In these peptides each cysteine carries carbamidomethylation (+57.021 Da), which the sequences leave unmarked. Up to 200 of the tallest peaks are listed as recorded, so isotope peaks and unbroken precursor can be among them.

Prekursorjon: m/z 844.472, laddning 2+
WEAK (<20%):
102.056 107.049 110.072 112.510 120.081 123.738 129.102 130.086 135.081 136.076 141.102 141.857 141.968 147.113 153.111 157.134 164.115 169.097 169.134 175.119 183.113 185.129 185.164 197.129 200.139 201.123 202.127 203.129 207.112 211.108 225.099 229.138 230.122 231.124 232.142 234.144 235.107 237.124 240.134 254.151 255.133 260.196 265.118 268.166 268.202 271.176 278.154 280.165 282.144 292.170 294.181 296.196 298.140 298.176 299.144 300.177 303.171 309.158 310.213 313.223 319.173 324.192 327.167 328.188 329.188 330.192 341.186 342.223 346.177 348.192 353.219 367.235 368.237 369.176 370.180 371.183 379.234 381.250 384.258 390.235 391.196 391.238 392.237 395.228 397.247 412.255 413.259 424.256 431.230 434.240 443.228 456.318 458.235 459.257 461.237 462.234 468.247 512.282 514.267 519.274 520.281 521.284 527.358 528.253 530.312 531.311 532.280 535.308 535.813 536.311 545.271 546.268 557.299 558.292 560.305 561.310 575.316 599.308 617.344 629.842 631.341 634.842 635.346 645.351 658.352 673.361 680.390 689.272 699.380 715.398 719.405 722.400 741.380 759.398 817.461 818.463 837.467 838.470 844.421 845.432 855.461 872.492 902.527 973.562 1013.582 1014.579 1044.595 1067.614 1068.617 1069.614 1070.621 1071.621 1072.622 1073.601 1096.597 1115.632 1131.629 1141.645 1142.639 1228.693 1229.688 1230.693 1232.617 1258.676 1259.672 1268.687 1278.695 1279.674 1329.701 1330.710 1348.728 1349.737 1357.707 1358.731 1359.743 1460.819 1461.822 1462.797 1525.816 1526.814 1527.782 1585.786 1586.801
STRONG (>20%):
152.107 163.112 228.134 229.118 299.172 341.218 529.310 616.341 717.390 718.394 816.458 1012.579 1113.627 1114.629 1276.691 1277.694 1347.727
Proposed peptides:
  INLAYTK(cr)VTSPISGR - 99%
Calculated monoisotopic mass: 1686.9305 Da | Bonds covered: 12 of 14 | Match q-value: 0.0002 | Species: Escherichia coli | Measured neutral mass: 1686.929 Da
Fragment matches:
imm Y 136.076
int(LA-CO) 157.134
y1+ 175.119
int(VT-H2O) 183.113
int(LA) 185.129
a2+ 200.139
int(VT) 201.123
int(VT) isotope 202.127
int(VT) 2nd isotope 203.129
int(AY-CO) 207.112
b2-NH3+ 211.108
b2+ 228.134
b2+ isotope 229.138
y2+ 232.142
int(AY) 235.107
int(YT-CO) 237.124
int(YT) 265.118
int(K(cr)V-CO) 268.202
int(TK(cr)-H2O) 280.165
int(K(cr)V) 296.196
int(TK(cr)) 298.176
int(NLA) 299.172
int(NLA) isotope 300.177
a3+ 313.223
y3+ 319.173
b3-NH3+ 324.192
b3+ 341.218
b3+ isotope 342.223
int(LAY) 348.192
int(TK(cr)V-H2O) 379.234
a4+ 384.258
b4-NH3+ 395.228
int(TK(cr)V) 397.247
b4+ 412.255
b4+ isotope 413.259
int(YTK(cr)-H2O) 443.228
int(YTK(cr)) 461.237
int(NLAY) 462.234
y5-NH3+ 512.282
y5+ 529.310
y5+ isotope 530.312
y5+ 2nd isotope 531.311
int(AYTK(cr)) 532.280
b5-NH3+ 558.292
int(YTK(cr)V) 560.305
int(YTK(cr)V) isotope 561.310
b5+ 575.316
y6+ 616.341
y6+ isotope 617.344
y11-H2O++ 629.842
b6-H2O+ 658.352
y7-H2O+ 699.380
y7+ 717.390
y7+ isotope 718.394
y13-NH3++ 722.400
y8+ 816.458
y8+ isotope 817.461
y8+ 2nd isotope 818.463
b7-NH3+ 855.461
b7+ 872.492
y9+ 1012.579
y9+ isotope 1013.582
y9+ 2nd isotope 1014.579
y10-NH3+ 1096.597
y10+ 1113.627
y10+ isotope 1114.629
y10+ 2nd isotope 1115.632
y11-H2O+ 1258.676
y11-H2O+ isotope 1259.672
y11+ 1276.691
y11+ isotope 1277.694
y11+ 2nd isotope 1278.695
y12+ 1347.727
y12+ isotope 1348.728
y12+ 2nd isotope 1349.737
y13+ 1460.819
y13+ isotope 1461.822

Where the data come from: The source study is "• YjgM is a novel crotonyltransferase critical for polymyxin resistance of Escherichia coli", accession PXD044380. The material is from Escherichia coli. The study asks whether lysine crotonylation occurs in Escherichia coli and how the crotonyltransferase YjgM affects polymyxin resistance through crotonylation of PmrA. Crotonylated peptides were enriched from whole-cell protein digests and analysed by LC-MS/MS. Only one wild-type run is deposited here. Experimental condition: material: whole-cell protein; genotype: wild type; extract: crotonyl-lysine peptide enrichment. The enzyme used for digestion was trypsin. MS2 spectra: HCD, acquired on Q Exactive.